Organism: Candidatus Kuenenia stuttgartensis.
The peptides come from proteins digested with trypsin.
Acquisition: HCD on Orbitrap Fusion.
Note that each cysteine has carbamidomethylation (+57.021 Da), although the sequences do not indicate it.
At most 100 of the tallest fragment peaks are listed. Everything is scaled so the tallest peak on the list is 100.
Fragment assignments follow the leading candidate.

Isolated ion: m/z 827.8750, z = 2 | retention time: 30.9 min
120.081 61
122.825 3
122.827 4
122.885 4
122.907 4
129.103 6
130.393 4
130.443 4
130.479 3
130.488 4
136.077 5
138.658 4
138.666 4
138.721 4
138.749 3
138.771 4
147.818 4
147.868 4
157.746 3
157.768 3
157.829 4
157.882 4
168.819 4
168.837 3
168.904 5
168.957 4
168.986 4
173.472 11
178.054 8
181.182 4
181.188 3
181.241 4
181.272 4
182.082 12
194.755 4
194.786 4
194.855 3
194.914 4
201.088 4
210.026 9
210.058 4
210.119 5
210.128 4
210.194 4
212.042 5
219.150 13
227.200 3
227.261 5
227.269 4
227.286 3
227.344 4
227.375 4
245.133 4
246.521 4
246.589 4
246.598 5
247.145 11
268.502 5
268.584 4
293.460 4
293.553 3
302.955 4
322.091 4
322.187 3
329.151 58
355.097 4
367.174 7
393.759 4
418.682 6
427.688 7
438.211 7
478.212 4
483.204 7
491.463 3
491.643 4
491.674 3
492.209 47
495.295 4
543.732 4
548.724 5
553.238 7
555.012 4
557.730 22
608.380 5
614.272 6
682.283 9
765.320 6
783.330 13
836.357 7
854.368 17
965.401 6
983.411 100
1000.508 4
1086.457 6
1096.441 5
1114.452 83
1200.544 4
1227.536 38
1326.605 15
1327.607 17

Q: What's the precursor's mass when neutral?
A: The m/z less the proton mass (1.00728), all multiplied by 2, is 1653.735 Da.

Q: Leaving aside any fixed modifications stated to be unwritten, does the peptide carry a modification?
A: None.

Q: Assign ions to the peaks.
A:
m/z 983.411: b10
m/z 1114.452: b11
m/z 120.081: imm(F)
m/z 329.151: y2
m/z 492.209: b10++
m/z 1227.536: b12
m/z 557.730: b11++
m/z 854.368: b9
m/z 1327.607: b13 13C
m/z 1326.605: b13
m/z 219.150: int. VF-CO
m/z 783.330: b8
m/z 182.082: y1
m/z 247.145: int. VF
m/z 682.283: b7
m/z 836.357: b9-H2O
m/z 553.238: b6
m/z 427.688: b9++
m/z 483.204: b10-H2O++
m/z 367.174: b4
m/z 438.211: b5
m/z 614.272: b12++
m/z 765.320: b8-H2O
m/z 965.401: b10-H2O
m/z 418.682: b9-H2O++
m/z 1086.457: a11
m/z 1096.441: b11-H2O
m/z 136.077: imm(Y)
m/z 548.724: b11-H2O++
m/z 201.088: int. AE
m/z 245.133: int. ML

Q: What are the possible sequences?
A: TGHAADETAEMLVFY
P(correct): 0.99

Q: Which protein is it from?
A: Probable cytosol aminopeptidase (pepA, Q1Q646, Kuenenia stuttgartiensis), residues 7 to 21.